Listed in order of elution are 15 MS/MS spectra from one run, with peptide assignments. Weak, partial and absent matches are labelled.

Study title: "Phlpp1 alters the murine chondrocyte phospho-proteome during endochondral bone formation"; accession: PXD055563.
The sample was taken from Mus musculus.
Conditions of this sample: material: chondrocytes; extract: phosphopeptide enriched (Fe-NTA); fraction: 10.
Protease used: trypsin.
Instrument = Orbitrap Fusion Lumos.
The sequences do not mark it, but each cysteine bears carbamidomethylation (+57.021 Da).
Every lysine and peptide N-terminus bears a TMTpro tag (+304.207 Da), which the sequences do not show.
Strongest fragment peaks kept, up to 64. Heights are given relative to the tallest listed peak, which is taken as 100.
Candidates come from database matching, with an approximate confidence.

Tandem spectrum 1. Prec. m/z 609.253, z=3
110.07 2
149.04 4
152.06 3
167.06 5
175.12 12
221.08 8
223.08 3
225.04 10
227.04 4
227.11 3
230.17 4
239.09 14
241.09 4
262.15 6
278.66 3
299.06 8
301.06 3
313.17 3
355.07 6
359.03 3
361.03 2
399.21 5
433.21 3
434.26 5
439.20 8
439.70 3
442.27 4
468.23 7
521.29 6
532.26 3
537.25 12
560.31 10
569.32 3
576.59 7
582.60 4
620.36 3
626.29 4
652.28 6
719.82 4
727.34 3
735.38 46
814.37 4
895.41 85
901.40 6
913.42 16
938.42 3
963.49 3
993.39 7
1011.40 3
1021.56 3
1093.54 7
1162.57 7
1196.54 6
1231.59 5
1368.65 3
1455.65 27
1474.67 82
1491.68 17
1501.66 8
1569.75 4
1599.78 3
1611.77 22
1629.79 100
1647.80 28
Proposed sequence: ESVDSRDS(ph)S(ph)HSR (0.95)
Monoisotopic mass: 1824.7365 Da | Neutral mass: 1824.737 Da | Order taken from the database: S5-D7
Peak annotations:
* 110.07 = imm(H)
* 175.12 = y1
* 262.15 = y2
* 399.21 = y3
* 434.26 = b1
* 468.23 = y4-H3PO4
* 521.29 = b2
* 576.59 = prec-H3PO4 3+
* 620.36 = b3
* 735.38 = b4
* 993.39 = y8-H3PO4
* 1093.54 = b7
* 1162.57 = b8-H3PO4

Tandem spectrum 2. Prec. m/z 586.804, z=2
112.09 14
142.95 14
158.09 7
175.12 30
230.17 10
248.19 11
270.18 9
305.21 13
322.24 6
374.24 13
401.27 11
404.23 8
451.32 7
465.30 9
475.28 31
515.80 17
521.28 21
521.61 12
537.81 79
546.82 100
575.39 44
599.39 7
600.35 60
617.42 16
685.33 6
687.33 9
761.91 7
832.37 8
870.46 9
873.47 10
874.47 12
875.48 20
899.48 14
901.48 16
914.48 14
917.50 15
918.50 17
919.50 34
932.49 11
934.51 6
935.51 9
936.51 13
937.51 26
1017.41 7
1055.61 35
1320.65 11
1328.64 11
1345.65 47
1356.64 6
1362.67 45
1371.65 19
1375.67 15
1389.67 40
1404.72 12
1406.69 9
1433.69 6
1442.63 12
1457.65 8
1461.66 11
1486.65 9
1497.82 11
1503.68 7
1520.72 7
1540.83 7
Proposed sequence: TS(ph)PVQTR (0.80); T(ph)SPVQTR (0.15)
Neutral mass: 1171.593 Da
Peak annotations, assuming the first:
* 112.09 = imm(R-NH3)
* 158.09 = y1-NH3
* 175.12 = y1
* 305.21 = intact tag
* 404.23 = y3
* 475.28 = b2-H3PO4
* 537.81 = prec-H3PO4 2+
* 600.35 = y5

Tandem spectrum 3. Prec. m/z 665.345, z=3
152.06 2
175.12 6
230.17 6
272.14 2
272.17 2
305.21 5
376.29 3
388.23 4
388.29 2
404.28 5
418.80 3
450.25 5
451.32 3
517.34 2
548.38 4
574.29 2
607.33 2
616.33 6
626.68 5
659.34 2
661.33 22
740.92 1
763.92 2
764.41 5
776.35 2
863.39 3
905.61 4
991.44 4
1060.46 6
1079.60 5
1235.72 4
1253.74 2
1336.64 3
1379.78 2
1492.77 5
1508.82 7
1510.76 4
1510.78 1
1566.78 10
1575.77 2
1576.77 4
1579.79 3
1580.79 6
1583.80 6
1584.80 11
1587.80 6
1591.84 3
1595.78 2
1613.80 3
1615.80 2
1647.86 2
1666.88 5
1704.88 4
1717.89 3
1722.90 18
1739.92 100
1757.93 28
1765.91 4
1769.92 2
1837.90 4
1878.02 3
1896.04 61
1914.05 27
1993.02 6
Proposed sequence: VKS(ph)QSDSGEVNR (0.99)
Monoisotopic mass: 1993.0127 Da | Neutral mass: 1993.013 Da | Order taken from the database: G8-E9, V10-N11
Peak annotations:
* 175.12 = y1
* 272.14 = y2-NH3
* 305.21 = intact tag
* 376.29 = a1
* 388.23 = y3
* 404.28 = b1
* 418.80 = b2 2+
* 517.34 = b4-H3PO4 2+
* 574.29 = y5
* 659.34 = prec-H2O 3+
* 661.33 = y6
* 776.35 = y7
* 863.39 = y8
* 905.61 = b3-H3PO4
* 991.44 = y9
* 1060.46 = y10-H3PO4
* 1235.72 = b6-H3PO4
* 1379.78 = b8-H3PO4
* 1492.77 = y11-H3PO4
* 1508.82 = b9-H3PO4

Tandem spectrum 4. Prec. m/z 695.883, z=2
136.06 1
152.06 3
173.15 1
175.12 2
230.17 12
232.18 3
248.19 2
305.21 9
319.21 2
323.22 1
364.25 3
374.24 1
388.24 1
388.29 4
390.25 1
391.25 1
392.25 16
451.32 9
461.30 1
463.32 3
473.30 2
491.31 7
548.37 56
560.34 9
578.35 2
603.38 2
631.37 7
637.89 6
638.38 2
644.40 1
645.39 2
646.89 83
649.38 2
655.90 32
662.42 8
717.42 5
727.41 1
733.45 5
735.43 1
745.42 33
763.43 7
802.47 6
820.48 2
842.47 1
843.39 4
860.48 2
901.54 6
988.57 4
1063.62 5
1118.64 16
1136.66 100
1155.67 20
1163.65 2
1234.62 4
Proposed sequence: SVS(ph)ANPK (0.99)
Monoisotopic mass: 1389.7514 Da | Neutral mass: 1389.751 Da | Order taken from the database: none
Peak annotations:
* 305.21 = intact tag
* 364.25 = a1
* 392.25 = b1
* 451.32 = y1
* 463.32 = a2
* 473.30 = b2-H2O
* 491.31 = b2
* 548.37 = y2
* 560.34 = b3-H3PO4
* 631.37 = b4-H3PO4
* 644.40 = y3-H2O
* 645.39 = y3-NH3
* 646.89 = prec-H3PO4 2+
* 662.42 = y3
* 733.45 = y4
* 745.42 = b5-H3PO4
* 802.47 = y5-H3PO4
* 842.47 = b6-H3PO4
* 843.39 = b5
* 901.54 = y6-H3PO4

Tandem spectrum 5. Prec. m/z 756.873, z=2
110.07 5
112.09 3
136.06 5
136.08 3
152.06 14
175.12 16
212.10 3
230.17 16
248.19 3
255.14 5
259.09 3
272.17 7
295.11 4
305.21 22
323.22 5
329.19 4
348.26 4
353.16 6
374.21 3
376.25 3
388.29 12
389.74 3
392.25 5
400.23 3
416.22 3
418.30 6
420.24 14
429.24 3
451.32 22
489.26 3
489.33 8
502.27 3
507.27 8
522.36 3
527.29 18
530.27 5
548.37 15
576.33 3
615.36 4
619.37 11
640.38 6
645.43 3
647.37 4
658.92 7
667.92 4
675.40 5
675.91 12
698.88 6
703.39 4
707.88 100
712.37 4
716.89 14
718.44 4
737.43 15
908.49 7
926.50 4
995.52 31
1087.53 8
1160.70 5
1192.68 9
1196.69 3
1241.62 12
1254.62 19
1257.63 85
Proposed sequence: DSPVLS(ph)NSGPR (0.99)
Monoisotopic mass: 1511.7306 Da | Neutral mass: 1511.731 Da | Order taken from the database: P3-V4, L5-S6
Peak annotations:
* 112.09 = imm(R-NH3)
* 175.12 = y1
* 255.14 = y2-NH3
* 272.17 = y2
* 305.21 = intact tag
* 329.19 = y3
* 392.25 = a1
* 416.22 = y4
* 420.24 = b1
* 489.26 = b2-H2O
* 507.27 = b2
* 530.27 = y5
* 576.33 = a3
* 675.40 = a4
* 703.39 = b4
* 707.88 = prec-H3PO4 2+
* 712.37 = y7-H3PO4
* 908.49 = y9-H3PO4
* 995.52 = y10-H3PO4

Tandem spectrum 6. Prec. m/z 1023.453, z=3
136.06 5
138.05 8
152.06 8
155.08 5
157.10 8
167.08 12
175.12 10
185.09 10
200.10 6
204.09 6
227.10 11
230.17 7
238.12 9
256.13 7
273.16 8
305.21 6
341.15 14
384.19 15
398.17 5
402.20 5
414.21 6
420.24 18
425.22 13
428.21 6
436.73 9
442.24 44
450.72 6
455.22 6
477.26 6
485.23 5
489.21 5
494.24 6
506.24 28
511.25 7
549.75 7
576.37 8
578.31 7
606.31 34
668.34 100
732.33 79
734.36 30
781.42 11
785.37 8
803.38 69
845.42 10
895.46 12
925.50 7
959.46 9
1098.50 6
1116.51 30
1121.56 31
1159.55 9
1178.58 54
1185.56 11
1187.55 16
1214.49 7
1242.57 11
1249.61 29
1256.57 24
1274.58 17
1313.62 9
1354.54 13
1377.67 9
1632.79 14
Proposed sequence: DGEQS(ph)PSEASPSAQAGPENIPEPM(ox)SR (0.99)
Monoisotopic mass: 3067.3402 Da | Neutral mass: 3067.337 Da | Order taken from the database: S5-E8, A9-Q14, P17-E18, P21-E22, P23-S25
Peak annotations:
* 155.08 = internal GP
* 157.10 = internal PS-CO
* 167.08 = internal PS-H2O
* 175.12 = y1
* 185.09 = internal PS
* 200.10 = internal AQ
* 227.10 = internal PE
* 238.12 = internal ASP-H2O
* 256.13 = internal ASP
* 305.21 = intact tag
* 341.15 = internal PEN
* 384.19 = internal PSAQ
* 398.17 = internal GPEN
* 414.21 = y7-H2O 2+
* 420.24 = b1
* 442.24 = y4-CH4SO
* 455.22 = internal PSAQA
* 477.26 = b2
* 489.21 = y4-NH3
* 506.24 = y4
* 578.31 = a3
* 606.31 = b3
* 668.34 = y6-CH4SO
* 732.33 = y6
* 734.36 = b4
* 781.42 = y7-CH4SO
* 803.38 = b5-H3PO4
* 845.42 = y7
* 895.46 = y8-CH4SO
* 959.46 = y8
* 1116.51 = b8-H3PO4
* 1121.56 = y10-CH4SO
* 1178.58 = y11-CH4SO
* 1185.56 = y10
* 1187.55 = b9-H3PO4
* 1214.49 = b8
* 1242.57 = y11
* 1249.61 = y12-CH4SO
* 1274.58 = b10-H3PO4
* 1313.62 = y12
* 1354.54 = b10-H2O
* 1377.67 = y13-CH4SO
* 1632.79 = y16-CH4SO

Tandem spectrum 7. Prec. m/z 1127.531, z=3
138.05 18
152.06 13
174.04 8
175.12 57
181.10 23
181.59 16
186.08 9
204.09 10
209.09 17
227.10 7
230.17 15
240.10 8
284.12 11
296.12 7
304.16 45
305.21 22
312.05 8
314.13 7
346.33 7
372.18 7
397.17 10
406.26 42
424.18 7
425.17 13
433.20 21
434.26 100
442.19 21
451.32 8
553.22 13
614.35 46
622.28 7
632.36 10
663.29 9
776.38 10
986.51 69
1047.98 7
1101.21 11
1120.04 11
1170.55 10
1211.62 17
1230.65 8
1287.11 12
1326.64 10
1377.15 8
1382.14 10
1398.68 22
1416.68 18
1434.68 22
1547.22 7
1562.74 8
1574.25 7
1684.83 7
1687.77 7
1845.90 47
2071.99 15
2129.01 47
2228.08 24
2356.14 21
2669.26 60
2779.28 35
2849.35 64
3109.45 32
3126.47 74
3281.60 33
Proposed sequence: EPT(ph)PSEQVGPEGSGSAAGESRPILTEEER (0.50); EPTPS(ph)EQVGPEGSGSAAGESRPILTEEER (0.35)
Neutral mass: 3379.571 Da
Peak annotations, assuming the first:
* 175.12 = y1
* 209.09 = internal PE-H2O
* 227.10 = internal PE
* 284.12 = internal GPE
* 296.12 = internal PSE-H2O
* 304.16 = y2
* 305.21 = intact tag
* 314.13 = internal PSE
* 406.26 = a1
* 433.20 = y3
* 434.26 = b1
* 442.19 = internal PSEQ
* 614.35 = b3-H3PO4
* 663.29 = y5
* 776.38 = y6
* 986.51 = y8
* 1211.62 = b9-H3PO4
* 1398.68 = y12-NH3
* 1845.90 = y18
* 2071.99 = y20
* 2129.01 = y21
* 2228.08 = y22
* 2356.14 = y23
* 2669.26 = y26
* 2849.35 = y28-H3PO4

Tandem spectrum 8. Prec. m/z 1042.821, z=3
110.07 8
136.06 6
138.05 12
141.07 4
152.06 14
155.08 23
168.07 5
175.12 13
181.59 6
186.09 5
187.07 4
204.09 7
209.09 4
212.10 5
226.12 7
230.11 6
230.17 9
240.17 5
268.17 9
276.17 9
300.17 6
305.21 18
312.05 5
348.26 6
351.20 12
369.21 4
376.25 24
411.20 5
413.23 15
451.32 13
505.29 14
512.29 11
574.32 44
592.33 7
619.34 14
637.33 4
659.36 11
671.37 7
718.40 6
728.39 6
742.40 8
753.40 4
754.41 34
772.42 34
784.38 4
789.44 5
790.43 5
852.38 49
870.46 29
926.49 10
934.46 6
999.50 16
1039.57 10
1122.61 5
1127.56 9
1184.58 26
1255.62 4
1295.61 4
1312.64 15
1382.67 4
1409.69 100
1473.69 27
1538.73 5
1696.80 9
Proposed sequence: AESPT(ph)PGLTQGTEPGAGQEGAM(ox)FVHTR (0.70); AES(ph)PTPGLTQGTEPGAGQEGAM(ox)FVHTR (0.25)
Neutral mass: 3125.441 Da
Peak annotations, assuming the first:
* 110.07 = imm(H)
* 175.12 = y1
* 186.09 = internal GAG
* 226.12 = internal PGA
* 268.17 = internal PGL
* 276.17 = y2
* 305.21 = intact tag
* 348.26 = a1
* 369.21 = internal PGLT
* 376.25 = b1
* 411.20 = internal PGAGQ
* 413.23 = y3
* 505.29 = b2
* 512.29 = y4
* 574.32 = b3-H2O
* 592.33 = b3
* 659.36 = y5
* 671.37 = b4-H2O
* 742.40 = y6-CH4SO
* 772.42 = b5-H3PO4
* 870.46 = y8-CH4SO
* 926.49 = b7-H3PO4
* 934.46 = y8
* 999.50 = y9-CH4SO
* 1039.57 = b8-H3PO4
* 1127.56 = y10-CH4SO
* 1184.58 = y11-CH4SO
* 1255.62 = y12-CH4SO
* 1312.64 = y13-CH4SO
* 1409.69 = y14-CH4SO
* 1473.69 = y14
* 1538.73 = y15-CH4SO
* 1696.80 = y17-CH4SO

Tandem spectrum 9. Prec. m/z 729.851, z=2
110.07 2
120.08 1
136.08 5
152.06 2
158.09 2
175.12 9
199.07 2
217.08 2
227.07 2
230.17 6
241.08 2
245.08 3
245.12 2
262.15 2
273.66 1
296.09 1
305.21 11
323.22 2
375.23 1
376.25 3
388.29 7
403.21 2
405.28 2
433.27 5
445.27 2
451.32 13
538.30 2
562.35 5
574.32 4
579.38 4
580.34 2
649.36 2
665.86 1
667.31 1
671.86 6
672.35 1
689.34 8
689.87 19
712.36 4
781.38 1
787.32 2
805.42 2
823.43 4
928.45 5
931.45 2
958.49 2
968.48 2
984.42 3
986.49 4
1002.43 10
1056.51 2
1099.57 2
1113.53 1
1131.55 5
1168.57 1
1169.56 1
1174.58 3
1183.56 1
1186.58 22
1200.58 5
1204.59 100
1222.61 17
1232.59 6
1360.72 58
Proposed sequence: QFS(ph)SSYLSR (0.85)
Monoisotopic mass: 1457.6877 Da | Neutral mass: 1457.687 Da | Order taken from the database: none
Peak annotations:
* 120.08 = imm(F)
* 136.08 = imm(Y)
* 158.09 = y1-NH3
* 175.12 = y1
* 245.12 = y2-NH3
* 262.15 = y2
* 305.21 = intact tag
* 375.23 = y3
* 405.28 = a1
* 433.27 = b1
* 538.30 = y4
* 580.34 = b2
* 649.36 = b3-H3PO4
* 712.36 = y6
* 781.38 = y7-H3PO4
* 823.43 = b5-H3PO4
* 928.45 = y8-H3PO4
* 986.49 = b6-H3PO4
* 1099.57 = b7-H3PO4

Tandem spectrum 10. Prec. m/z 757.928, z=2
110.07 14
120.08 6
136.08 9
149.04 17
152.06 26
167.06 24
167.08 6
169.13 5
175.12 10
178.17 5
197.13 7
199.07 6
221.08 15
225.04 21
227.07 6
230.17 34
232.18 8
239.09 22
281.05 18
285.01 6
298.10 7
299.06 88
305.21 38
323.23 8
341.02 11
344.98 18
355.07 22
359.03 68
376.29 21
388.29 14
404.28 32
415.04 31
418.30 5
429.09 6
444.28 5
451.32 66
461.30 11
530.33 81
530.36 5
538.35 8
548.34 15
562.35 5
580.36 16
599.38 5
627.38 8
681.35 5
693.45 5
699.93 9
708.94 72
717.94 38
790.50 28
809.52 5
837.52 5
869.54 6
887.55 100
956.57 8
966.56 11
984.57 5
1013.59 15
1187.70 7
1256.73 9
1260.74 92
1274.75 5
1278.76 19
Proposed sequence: VGS(ph)PPLEK (0.99)
Monoisotopic mass: 1513.8402 Da | Neutral mass: 1513.841 Da | Order taken from the database: none
Peak annotations:
* 305.21 = intact tag
* 376.29 = a1
* 404.28 = b1
* 444.28 = y5 2+
* 451.32 = y1
* 461.30 = b2
* 530.33 = b3-H3PO4
* 562.35 = y2-H2O
* 580.36 = y2
* 627.38 = b4-H3PO4
* 693.45 = y3
* 708.94 = prec-H3PO4 2+
* 790.50 = y4
* 837.52 = b6-H3PO4
* 869.54 = y5-H2O
* 887.55 = y5
* 956.57 = y6-H3PO4
* 966.56 = b7-H3PO4
* 1013.59 = y7-H3PO4

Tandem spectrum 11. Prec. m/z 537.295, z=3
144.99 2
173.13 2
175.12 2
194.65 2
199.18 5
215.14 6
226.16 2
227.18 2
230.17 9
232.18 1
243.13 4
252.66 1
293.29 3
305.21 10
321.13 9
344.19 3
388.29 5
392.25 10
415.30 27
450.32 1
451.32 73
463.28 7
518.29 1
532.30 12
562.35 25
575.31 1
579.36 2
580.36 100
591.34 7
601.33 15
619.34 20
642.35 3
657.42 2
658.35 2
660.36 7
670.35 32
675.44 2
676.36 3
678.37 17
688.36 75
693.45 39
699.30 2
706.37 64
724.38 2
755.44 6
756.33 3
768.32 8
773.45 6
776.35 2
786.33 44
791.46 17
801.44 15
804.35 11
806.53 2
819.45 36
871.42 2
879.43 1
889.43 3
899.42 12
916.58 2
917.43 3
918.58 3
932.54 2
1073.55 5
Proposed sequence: SAS(ph)SSLLEK (0.95)
Monoisotopic mass: 1608.8621 Da | Neutral mass: 1608.863 Da | Order taken from the database: S3-S5
Peak annotations:
* 199.18 = internal LL-CO
* 215.14 = internal LE-CO
* 226.16 = y1 2+
* 227.18 = internal LL
* 243.13 = internal LE
* 305.21 = intact tag
* 392.25 = b1
* 451.32 = y1
* 463.28 = b2
* 532.30 = b3-H3PO4
* 562.35 = y2-H2O
* 580.36 = y2
* 619.34 = b4-H3PO4
* 675.44 = y3-H2O
* 693.45 = y3
* 699.30 = b4-H2O
* 706.37 = b5-H3PO4
* 776.35 = a5
* 786.33 = b5-H2O
* 804.35 = b5
* 806.53 = y4
* 819.45 = b6-H3PO4
* 889.43 = a6
* 899.42 = b6-H2O
* 917.43 = b6
* 932.54 = b7-H3PO4

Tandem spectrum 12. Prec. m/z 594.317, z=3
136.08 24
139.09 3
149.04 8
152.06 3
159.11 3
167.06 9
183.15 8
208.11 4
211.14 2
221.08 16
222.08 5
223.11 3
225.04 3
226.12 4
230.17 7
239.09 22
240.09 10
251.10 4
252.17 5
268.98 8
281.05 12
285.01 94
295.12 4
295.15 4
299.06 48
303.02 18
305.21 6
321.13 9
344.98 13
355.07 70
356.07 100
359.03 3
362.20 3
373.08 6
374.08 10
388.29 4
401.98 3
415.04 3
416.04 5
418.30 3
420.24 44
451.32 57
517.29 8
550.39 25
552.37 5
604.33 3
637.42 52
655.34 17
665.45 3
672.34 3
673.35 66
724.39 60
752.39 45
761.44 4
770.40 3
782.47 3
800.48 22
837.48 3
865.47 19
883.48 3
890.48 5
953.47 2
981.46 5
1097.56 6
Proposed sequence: DPSS(ph)PLYSVK (0.98)
Monoisotopic mass: 1779.9305 Da | Neutral mass: 1779.929 Da | Order taken from the database: S4-L6
Peak annotations:
* 136.08 = imm(Y)
* 305.21 = intact tag
* 420.24 = b1
* 451.32 = y1
* 517.29 = b2
* 550.39 = y2
* 604.33 = b3
* 637.42 = y3
* 672.34 = y9-H2O 2+
* 673.35 = b4-H3PO4
* 770.40 = b5-H3PO4
* 782.47 = y4-H2O
* 800.48 = y4
* 883.48 = b6-H3PO4
* 953.47 = a6
* 981.46 = b6

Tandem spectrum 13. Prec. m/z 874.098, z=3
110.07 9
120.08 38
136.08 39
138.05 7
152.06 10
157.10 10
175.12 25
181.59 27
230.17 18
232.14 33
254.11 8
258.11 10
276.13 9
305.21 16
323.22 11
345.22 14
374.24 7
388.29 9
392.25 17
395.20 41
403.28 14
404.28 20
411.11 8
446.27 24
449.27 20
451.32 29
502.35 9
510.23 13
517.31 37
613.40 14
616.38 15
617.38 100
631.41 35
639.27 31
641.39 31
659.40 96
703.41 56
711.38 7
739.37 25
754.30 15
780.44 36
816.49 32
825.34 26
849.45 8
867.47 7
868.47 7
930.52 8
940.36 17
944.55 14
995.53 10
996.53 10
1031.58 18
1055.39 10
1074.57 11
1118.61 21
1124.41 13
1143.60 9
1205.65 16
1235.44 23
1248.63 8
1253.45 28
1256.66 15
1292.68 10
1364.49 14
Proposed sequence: SGPLPSSSGS(ph)SSSSSQLSVATLGR (0.40); SGPLPSSSGSS(ph)SSSSQLSVATLGR (0.25); SGPLPSSSGSSS(ph)SSSQLSVATLGR (0.20); SGPLPSSS(ph)GSSSSSSQLSVATLGR (0.10)
Neutral mass: 2619.272 Da
Peak annotations, assuming the first:
* 175.12 = y1
* 232.14 = y2
* 305.21 = intact tag
* 345.22 = y3
* 392.25 = b1
* 446.27 = y4
* 449.27 = b2
* 517.31 = y5
* 616.38 = y6
* 631.41 = a4
* 641.39 = b4-H2O
* 659.40 = b4
* 703.41 = y7
* 816.49 = y8
* 930.52 = b7
* 944.55 = y9
* 1031.58 = y10
* 1074.57 = b9
* 1118.61 = y11
* 1143.60 = b10-H3PO4
* 1205.65 = y12
* 1292.68 = y13

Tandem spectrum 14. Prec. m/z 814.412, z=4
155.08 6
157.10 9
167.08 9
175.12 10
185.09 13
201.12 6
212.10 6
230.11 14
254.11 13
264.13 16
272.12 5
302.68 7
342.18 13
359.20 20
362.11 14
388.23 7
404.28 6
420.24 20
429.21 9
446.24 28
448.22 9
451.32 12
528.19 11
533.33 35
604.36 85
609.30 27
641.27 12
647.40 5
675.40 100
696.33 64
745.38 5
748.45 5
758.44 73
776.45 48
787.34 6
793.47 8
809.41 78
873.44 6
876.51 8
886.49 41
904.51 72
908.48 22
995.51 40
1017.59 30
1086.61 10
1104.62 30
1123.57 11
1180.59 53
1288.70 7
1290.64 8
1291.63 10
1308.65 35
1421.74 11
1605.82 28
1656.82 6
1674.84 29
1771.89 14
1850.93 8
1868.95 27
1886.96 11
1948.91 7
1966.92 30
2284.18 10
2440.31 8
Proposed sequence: DLAATQISPSPPS(ph)PSIQGQSVLSYSPSR (0.95)
Monoisotopic mass: 3253.6192 Da | Neutral mass: 3253.619 Da | Order taken from the database: P9-S10, P11-S13, P14-S15, P26-S27
Peak annotations:
* 157.10 = internal SP-CO
* 167.08 = internal SP-H2O
* 175.12 = y1
* 185.09 = internal SP
* 201.12 = internal IS
* 212.10 = internal TQ-H2O
* 230.11 = internal TQ
* 342.18 = y3-NH3
* 359.20 = y3
* 362.11 = internal PPS(ph)
* 420.24 = b1
* 429.21 = y4-NH3
* 446.24 = y4
* 533.33 = b2
* 604.36 = b3
* 609.30 = y5
* 647.40 = a4
* 675.40 = b4
* 696.33 = y6
* 748.45 = a5
* 758.44 = b5-H2O
* 776.45 = b5
* 809.41 = y7
* 876.51 = a6
* 886.49 = b6-H2O
* 904.51 = b6
* 908.48 = y8
* 995.51 = y9
* 1017.59 = b7
* 1086.61 = b8-H2O
* 1104.62 = b8
* 1123.57 = y10
* 1180.59 = y11
* 1288.70 = b10
* 1291.63 = y12-NH3
* 1308.65 = y12
* 1421.74 = y13
* 1605.82 = y15
* 1674.84 = y16-H3PO4
* 1771.89 = y17-H3PO4
* 1868.95 = y18-H3PO4
* 1948.91 = y18-H2O
* 1966.92 = y18

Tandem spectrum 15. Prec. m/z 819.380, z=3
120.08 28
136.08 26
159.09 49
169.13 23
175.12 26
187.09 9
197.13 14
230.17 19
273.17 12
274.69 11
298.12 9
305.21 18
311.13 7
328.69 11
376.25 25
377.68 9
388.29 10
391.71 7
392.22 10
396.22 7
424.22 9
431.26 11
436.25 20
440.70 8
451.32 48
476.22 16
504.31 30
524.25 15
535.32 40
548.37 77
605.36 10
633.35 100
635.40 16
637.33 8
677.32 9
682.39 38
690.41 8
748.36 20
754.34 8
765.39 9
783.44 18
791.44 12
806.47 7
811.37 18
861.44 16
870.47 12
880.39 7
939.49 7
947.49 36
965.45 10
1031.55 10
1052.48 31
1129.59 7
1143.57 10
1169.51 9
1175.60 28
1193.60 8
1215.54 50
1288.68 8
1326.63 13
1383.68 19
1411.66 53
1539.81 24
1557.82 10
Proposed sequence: AQEWQPVYSMS(ph)QLSFDR (0.85); AQEWQPVYS(ph)MSQLSFDR (0.10)
Monoisotopic mass: 2455.1204 Da | Neutral mass: 2455.118 Da | Order taken from the database: W4-Q5, P6-S11, S14-D16
Peak annotations, assuming the first:
* 120.08 = imm(F)
* 136.08 = imm(Y)
* 159.09 = imm(W)
* 169.13 = internal PV-CO
* 175.12 = y1
* 197.13 = internal PV
* 305.21 = intact tag
* 376.25 = b1
* 504.31 = b2
* 524.25 = y4
* 605.36 = a3
* 633.35 = b3
* 637.33 = y5
* 748.36 = y6-NH3
* 765.39 = y6
* 947.49 = b5
* 965.45 = y8-H3PO4
* 1052.48 = y9-H3PO4
* 1215.54 = y10-H3PO4
* 1411.66 = y12-H3PO4